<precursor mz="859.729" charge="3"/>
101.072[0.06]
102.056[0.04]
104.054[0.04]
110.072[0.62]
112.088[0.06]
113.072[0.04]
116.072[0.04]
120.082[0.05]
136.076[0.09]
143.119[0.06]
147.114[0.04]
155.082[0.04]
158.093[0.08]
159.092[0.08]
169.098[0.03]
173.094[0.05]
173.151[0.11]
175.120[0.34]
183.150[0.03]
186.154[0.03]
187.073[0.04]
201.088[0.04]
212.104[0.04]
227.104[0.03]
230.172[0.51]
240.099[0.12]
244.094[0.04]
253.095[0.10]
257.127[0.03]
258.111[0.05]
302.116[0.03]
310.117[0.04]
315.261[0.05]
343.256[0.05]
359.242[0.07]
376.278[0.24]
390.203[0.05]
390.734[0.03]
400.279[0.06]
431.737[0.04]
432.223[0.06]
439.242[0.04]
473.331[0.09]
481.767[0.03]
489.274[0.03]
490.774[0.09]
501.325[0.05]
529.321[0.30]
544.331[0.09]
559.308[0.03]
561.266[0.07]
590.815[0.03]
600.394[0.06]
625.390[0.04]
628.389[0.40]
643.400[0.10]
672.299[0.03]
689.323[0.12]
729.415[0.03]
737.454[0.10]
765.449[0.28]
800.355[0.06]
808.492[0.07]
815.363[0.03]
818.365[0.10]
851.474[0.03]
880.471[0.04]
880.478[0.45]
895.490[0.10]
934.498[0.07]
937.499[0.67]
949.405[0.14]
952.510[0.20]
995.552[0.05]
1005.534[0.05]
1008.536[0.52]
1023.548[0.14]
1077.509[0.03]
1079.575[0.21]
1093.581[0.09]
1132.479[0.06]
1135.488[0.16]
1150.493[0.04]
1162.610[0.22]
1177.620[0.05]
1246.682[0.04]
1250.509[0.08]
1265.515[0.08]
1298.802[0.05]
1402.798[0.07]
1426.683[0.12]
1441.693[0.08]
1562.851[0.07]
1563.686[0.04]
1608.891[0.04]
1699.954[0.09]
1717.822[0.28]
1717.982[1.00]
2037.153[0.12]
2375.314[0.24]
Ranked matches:
  (tmt)-IGEVHDGAATM(ox)DWMEQEQER: 50%
  (tmt)-LGEVHDGAATM(ox)DWMEQEQER: 40%
Precursor neutral mass: 2576.165 Da
Assignments, taking the likeliest candidate: {"Q immonium": 101.072, "E immonium": 102.056, "M immonium": 104.054, "H immonium": 110.072, "R-NH3 immonium": 112.088, "int(AT-H2O)": 155.082, "y1-NH3": 158.093, "W immonium": 159.092, "int(AT)": 173.094, "y1": 175.120, "int(GE)": 187.073, "cleaved tag": 230.172, "int(EQ-H2O)": 240.099, "int(DGA)": 244.094, "int(HD)": 253.095, "int(EQ)": 258.111, "int(DW)": 302.116, "int(HDG)": 310.117, "a1": 315.261, "b1": 343.256, "b2": 400.279, "b6-H2O^2": 431.737, "y3": 432.223, "a3": 501.325, "b3": 529.321, "y4": 561.266, "b10^2": 590.815, "a4": 600.394, "b4": 628.389, "y5-NH3": 672.299, "y5": 689.323, "a5": 737.454, "b5": 765.449, "y6-H2O": 800.355, "y6": 818.365, "b6": 880.471, "b7": 937.499, "y7": 949.405, "b8": 1008.536, "b9": 1079.575, "y8": 1135.488, "b10-H2O": 1162.610, "y9": 1250.509}

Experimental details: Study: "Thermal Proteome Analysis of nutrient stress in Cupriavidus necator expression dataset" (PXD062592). The sample originates from Cupriavidus necator H16. Conditions of this sample: strain: H16; material: cells. Digestion was done with trypsin. Instrument = Q Exactive. Multiply charged fragments may be listed at their singly charged m/z, since the data were charge-deconvoluted.